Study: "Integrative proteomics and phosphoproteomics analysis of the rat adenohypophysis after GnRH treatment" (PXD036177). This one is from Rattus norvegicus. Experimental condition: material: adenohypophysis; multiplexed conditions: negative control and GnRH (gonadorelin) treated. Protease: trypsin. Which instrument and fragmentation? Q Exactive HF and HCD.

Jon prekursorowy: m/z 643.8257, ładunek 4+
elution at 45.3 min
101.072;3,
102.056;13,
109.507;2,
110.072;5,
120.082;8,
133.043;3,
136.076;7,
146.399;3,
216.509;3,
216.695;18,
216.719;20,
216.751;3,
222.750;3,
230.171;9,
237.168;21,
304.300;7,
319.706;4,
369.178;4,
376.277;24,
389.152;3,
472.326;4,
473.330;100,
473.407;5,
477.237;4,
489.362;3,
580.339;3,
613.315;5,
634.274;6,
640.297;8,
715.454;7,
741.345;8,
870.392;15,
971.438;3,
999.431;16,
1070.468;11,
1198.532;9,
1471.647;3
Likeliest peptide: (tmt)-C(cam)SYTEEAQC(cam)IDGTIEIPK(tmt) [near certain, 99%]
Modified residues: a TMT 6/10/11-plex tag on the N-terminus, carbamidomethylation on C1, carbamidomethylation on C9 and a TMT 6/10/11-plex tag on K18 | Formula: C104[13C]8H180N24[15N]2O38S2 | Error: +5.2 ppm | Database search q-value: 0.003 | Protein: Beta-2-glycoprotein 1 (Apoh, P26644) | Position in protein: 259-276 | Organism: Rattus norvegicus | Precursor neutral mass: 2571.274 Da
Matched peaks:
  101.072 imm Q
  102.056 imm E
  133.043 imm C(cam)
  136.076 imm Y
  230.171 tag ion
  237.168 y2++
  376.277 y1
  389.152 internal C(cam)ID
  473.330 y2
  477.237 b2
  640.297 b3
  715.454 y4
  741.345 b4
  870.392 b5
  971.438 a6
  999.431 b6
  1070.468 b7
  1198.532 b8
  1471.647 b10